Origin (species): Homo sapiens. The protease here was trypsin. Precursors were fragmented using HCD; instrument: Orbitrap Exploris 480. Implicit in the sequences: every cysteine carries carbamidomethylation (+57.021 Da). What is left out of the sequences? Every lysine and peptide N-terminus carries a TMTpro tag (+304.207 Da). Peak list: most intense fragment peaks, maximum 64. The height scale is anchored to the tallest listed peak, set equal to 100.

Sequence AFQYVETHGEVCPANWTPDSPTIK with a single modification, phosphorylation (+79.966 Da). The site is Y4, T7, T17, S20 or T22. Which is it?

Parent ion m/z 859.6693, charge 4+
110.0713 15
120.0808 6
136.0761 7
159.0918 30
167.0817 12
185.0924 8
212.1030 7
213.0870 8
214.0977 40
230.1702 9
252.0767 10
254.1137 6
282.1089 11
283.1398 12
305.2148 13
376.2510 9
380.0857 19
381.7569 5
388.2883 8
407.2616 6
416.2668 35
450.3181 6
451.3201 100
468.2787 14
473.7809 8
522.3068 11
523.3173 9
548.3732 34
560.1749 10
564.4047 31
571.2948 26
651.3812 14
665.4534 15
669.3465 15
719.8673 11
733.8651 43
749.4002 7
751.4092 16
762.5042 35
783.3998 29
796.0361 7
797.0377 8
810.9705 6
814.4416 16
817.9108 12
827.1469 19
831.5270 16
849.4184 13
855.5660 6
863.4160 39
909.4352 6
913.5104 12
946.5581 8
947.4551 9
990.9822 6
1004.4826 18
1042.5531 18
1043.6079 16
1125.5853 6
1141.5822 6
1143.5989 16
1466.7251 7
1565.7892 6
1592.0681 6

A fit to y4 2+ at 381.7569, y3 at 665.4534 and y4 at 762.5042 is obtained with S20 and not with T22. The fragment evidence, y7 2+ at 571.2948 and y7 at 1141.5822, agrees with S20 but not with T17. For b10 2+ at 733.8651, b11 2+ at 783.3998 and b12 2+ at 863.4160, S20 gives a match and placement on T7 gives none. Result: site S20, AFQYVETHGEVCPANWTPDS(+79.97)PTIK.

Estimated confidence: secure, 99%
Identified fragments:
451.3201 → y1
564.4047 → y2
665.4534 → y3
762.5042 → y4
381.7569 → y4 2+
1141.5822 → y7
571.2948 → y7 2+
376.2510 → b1
523.3173 → b2
651.3812 → b3
814.4416 → b4
913.5104 → b5
1042.5531 → b6
1143.5989 → b7
669.3465 → b9 2+
1466.7251 → b10
733.8651 → b10 2+
1565.7892 → b11
783.3998 → b11 2+
863.4160 → b12 2+
947.4551 → b14 2+
1004.4826 → b15 2+
831.5270 → y5-H3PO4
416.2668 → y5-H3PO4 2+
946.5581 → y6-H3PO4
473.7809 → y6-H3PO4 2+
1043.6079 → y7-H3PO4
522.3068 → y7-H3PO4 2+
1125.5853 → b7-H2O
185.0924 → internal PD-CO
213.0870 → internal PD
283.1398 → internal PAN
380.0857 → internal PDS(+79.97)
110.0713 → imm H
120.0808 → imm F
136.0761 → imm Y
159.0918 → imm W
305.2148 → whole tag